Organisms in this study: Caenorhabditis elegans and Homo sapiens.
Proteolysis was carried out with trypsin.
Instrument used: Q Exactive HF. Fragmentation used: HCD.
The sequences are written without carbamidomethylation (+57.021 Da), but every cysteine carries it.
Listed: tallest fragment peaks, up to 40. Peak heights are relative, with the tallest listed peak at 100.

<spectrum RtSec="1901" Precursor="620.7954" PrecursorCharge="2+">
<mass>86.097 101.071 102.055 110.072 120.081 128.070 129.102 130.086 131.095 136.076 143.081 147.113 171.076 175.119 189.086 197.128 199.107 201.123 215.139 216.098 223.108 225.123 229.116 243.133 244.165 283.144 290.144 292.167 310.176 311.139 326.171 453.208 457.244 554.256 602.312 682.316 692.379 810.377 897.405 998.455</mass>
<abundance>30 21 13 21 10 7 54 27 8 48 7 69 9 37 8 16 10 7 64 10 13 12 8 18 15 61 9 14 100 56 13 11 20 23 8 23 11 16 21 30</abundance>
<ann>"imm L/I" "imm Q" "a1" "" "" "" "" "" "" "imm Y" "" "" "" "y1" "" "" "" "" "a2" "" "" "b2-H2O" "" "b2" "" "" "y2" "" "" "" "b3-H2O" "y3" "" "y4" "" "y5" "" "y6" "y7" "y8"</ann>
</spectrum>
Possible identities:
* ELTSQQTYDR: secure, 99%
PTMs: none
Elemental formula: C51H81N15O21
Error: +2.5 ppm
Bond coverage: 8 of 9
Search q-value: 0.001
Source protein: Exportin-7 (xpo-7, Q18476)
Organism: Caenorhabditis elegans